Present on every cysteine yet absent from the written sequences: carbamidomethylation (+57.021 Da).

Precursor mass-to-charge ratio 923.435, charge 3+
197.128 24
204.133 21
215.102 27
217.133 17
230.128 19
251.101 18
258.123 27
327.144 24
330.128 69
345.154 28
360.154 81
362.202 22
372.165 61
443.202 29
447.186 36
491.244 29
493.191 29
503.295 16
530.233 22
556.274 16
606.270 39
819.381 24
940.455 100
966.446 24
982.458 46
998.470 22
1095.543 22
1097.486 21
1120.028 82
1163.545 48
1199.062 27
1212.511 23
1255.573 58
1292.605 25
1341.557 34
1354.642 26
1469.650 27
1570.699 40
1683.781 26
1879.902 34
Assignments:
y3: 362.202
y4: 491.244
y5: 606.270
y7: 819.381
y8: 966.446
y9: 1097.486
y10: 1212.511
y11: 1341.557
y12: 1469.650
y13: 1570.699
y14: 1683.781
y16: 1879.902
y16(2+): 940.455
y19(2+): 1120.028
y20(2+): 1163.545
y21(2+): 1199.062
b3: 372.165
b4: 443.202
b5: 530.233
int PV: 197.128
int VD: 215.102
int WA-CO: 230.128
int WA: 258.123
int WAS-H2O: 327.144
int WAS: 345.154
int PFD: 360.154
int SPFD: 447.186
int PFDPV: 556.274
Top hit: GQWASPFDPVLTKEDMFNVDENTK
Probability correct: 99%
Elemental formula: C123H182N30O41S | Calculated monoisotopic mass: 2767.2799 Da | Bonds covered: 15 of 23 | Source protein: Thyroxine-binding globulin (LOC115581111, A0A671VZP5) | Position in protein: 212-235 | Organism: Sparus aurata | Observed mass: 2767.283 Da | Residues whose order the peaks leave open: G1-W3, P6-D8, P9-V10, N18-V19, N22-K24

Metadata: Sampled organism(s): Sparus aurata. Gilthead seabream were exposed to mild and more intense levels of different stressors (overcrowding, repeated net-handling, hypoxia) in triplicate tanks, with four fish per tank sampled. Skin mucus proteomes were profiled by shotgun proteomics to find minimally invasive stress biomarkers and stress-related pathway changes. Experimental condition: material: skin mucus; treatment: hypoxia. Digestion of the proteins employed trypsin. MS used: Q Exactive.